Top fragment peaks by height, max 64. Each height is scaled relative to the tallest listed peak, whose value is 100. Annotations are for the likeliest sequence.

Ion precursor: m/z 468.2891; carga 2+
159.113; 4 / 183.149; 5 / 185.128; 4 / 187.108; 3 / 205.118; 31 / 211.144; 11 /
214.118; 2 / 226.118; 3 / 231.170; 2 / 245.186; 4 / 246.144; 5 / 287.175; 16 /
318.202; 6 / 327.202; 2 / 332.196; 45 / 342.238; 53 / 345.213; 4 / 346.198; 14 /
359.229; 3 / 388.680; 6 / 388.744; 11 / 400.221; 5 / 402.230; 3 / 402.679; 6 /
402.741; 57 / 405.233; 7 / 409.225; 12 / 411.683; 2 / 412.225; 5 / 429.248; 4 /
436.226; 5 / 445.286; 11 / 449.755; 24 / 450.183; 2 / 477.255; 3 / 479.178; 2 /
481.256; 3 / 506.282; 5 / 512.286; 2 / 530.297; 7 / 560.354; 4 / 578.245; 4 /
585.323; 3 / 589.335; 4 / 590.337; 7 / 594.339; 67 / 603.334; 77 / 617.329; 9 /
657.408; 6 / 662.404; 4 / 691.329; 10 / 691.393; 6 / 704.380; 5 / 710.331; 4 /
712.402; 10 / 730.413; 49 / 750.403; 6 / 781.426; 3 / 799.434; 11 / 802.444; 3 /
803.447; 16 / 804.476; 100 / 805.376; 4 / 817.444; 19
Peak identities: 804.48 is b7, 594.34 is b5, 402.74 is b7++, 342.24 is y3, 346.20 is b6++, 657.41 is PHVLPL internal, 691.39 is b6, 245.19 is y2, 481.26 is b4
Proposed sequence: FPHVLPLI
Estimated confidence: 0.65
Not ruled out: VFPHLPLI (0.25)
Observed mass: 934.564 Da
Apparently also in the isolation window: IAFPTSISV, charge 2, m/z 467.77; its peaks: 185.13 is b2, 205.12 is y2, 318.20 is y3, 332.20 is b3, 405.23 is y4, 429.25 is b4, 506.28 is y5, 530.30 is b5, 603.33 is y6, 617.33 is b6, 730.41 is b7, 750.40 is y7, 817.44 is b8

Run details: Source species: Homo sapiens. Sample conditions: extract: HLA ligand immunoaffinity purification; method: Orbitrap Fusion Lumos DDA. The analysis was done without digesting the sample with a protease. Which fragmentation method? CID.